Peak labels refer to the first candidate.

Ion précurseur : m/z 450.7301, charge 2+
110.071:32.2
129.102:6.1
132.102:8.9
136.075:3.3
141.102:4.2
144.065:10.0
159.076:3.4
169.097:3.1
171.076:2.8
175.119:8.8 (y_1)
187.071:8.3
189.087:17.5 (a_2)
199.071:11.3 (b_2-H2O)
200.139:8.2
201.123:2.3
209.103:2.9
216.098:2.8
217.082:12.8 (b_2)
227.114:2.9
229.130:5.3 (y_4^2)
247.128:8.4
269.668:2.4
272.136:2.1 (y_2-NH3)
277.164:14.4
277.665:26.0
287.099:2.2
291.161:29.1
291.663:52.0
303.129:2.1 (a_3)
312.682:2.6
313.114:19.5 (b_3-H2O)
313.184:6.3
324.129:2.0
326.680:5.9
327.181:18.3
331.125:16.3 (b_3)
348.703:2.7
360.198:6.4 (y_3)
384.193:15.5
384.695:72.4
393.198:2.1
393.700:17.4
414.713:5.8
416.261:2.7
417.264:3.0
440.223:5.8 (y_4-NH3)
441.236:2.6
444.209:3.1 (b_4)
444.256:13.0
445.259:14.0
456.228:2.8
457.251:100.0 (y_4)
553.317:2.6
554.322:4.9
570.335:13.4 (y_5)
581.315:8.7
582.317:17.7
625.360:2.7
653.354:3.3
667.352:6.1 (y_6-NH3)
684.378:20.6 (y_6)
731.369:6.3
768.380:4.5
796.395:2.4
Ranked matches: {"DTNLPANR": "99%"}
Formula: C36H61N13O14; Bond coverage: 5 of 7; Observed mass: 899.446 Da; Residues the ladder does not order: D1-T2, A6-N7

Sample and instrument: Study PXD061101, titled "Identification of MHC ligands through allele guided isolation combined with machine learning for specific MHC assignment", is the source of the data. The specimen is from Homo sapiens. The sample: strain: LP-1; material: cell line MHC class I immunopeptides; extract: 50% acetonitrile C18 elution. No protease step here; the peptides were measured undigested. Instrument = Q Exactive; fragmentation = HCD.